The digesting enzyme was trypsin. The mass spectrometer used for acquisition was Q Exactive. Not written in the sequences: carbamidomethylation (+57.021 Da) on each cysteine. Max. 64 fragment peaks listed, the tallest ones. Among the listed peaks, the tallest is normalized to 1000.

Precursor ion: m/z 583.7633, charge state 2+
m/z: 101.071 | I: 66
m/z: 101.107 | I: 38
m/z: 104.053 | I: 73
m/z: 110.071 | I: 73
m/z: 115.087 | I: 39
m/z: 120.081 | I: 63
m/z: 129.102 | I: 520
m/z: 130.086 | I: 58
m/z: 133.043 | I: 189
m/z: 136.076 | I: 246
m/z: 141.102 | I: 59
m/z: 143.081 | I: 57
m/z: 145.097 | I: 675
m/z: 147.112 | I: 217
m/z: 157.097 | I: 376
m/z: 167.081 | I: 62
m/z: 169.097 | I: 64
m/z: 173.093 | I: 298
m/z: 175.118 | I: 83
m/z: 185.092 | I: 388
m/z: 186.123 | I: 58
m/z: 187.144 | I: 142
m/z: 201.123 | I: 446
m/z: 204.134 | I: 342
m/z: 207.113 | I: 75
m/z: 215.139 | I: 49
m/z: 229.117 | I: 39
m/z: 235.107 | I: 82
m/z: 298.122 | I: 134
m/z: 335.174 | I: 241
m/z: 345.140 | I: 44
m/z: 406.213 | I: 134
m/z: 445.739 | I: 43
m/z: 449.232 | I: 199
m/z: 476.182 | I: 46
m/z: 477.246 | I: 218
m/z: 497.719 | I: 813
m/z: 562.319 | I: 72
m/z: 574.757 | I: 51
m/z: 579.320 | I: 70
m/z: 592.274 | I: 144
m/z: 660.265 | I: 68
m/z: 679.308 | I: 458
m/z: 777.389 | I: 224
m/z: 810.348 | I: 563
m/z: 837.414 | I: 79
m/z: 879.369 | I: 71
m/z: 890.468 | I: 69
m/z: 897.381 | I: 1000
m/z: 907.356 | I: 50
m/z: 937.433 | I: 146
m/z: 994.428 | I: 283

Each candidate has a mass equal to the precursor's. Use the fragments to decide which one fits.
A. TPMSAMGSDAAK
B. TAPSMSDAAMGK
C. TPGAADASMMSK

B
Matched ions (b and y): 2 for A, 12 for B and 1 for C.

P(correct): 99%
Annotation:
  897.381 y9
  497.719 y10^2
  145.097 a2
  810.348 y8
  129.102 y1-H2O
  679.308 y7
  185.092 internal-PS
  157.097 internal-PS-CO
  204.134 y2
  173.093 b2
  994.428 y10
  335.174 y3
  477.246 y5
  147.112 y1
  592.274 y6
  406.213 y4
  104.053 immonium M
  879.369 y9-H2O
  169.097 internal-AP
  167.081 internal-PS-H2O
  141.102 internal-AP-CO
  186.123 y2-H2O
  130.086 y1-NH3
  143.081 internal-AA
  574.757 precursor-H2O^2
  345.140 internal-SDAA
  115.087 internal-AA-CO
  101.107 immonium K